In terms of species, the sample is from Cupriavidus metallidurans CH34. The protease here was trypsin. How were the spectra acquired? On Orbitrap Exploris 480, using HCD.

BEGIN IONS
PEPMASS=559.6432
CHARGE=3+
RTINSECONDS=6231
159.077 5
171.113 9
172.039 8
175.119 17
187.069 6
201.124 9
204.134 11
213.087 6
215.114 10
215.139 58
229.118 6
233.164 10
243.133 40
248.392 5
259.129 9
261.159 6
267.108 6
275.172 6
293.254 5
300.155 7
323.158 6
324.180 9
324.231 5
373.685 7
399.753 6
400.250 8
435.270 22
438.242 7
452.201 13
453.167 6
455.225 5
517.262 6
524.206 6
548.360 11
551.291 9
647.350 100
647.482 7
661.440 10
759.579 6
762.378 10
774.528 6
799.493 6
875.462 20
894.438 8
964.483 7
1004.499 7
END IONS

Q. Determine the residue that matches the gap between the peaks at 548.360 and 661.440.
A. gap=113.080; residue=leucine or isoleucine (L/I); residue mass=113.084

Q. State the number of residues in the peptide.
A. 14 residues.

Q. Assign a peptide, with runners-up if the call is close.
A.
1. HIEHAGEELILFLR (99%)

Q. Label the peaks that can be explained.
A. 175.119 y1; 259.129 b4^2; 323.158 b6^2; 435.270 y3; 452.201 b8^2; 548.360 y4; 661.440 y5; 774.528 y6
Further peaks fit a co-eluting peptide: LEIDPDFLR, 2+, precursor 559.30. Ions: 243.133 b2; 647.350 y5; 762.378 y6; 875.462 y7; 1004.499 y8